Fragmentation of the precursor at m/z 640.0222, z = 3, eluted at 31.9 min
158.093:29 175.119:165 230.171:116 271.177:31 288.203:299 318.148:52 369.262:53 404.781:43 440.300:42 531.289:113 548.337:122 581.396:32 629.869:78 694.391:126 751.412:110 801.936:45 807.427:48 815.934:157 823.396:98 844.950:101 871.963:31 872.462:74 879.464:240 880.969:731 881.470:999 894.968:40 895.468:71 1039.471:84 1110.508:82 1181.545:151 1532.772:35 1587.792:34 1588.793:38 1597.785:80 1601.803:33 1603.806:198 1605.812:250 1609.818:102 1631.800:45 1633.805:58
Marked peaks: [(175.119, "y1"), (288.203, "y2"), (531.289, "y4"), (823.396, "y6"), (1039.471, "y8"), (1110.508, "y9"), (1181.545, "y10"), (369.262, "b1 2+"), (404.781, "b2 2+"), (440.300, "b3 2+"), (548.337, "b5 2+"), (629.869, "b6 2+"), (694.391, "b7 2+"), (751.412, "b8 2+"), (815.934, "b9 2+"), (158.093, "y1-NH3"), (271.177, "y2-NH3"), (807.427, "b9-NH3 2+")]
Matches: {"[TMTpro]-K[TMTpro]AASEYENEIR": "high, 99%"}
Intensity explained: 35% | Cleavages seen: 9 of 10 | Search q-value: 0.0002 | Source protein: Sarcolemmal membrane-associated protein (Slmap, Q3URD3) | Residues: 638-648 | Precursor neutral mass: 1917.045 Da | Order taken from the database: S4-E5

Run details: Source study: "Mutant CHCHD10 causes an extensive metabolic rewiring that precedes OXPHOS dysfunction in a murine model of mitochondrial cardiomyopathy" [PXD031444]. The biological material was derived from Mus musculus. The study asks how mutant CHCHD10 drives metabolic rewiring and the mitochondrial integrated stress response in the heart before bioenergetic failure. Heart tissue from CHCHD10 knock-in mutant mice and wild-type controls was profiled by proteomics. Conditions of this sample: material: heart. The protease used was trypsin. Acquisition: HCD on Orbitrap Fusion Lumos.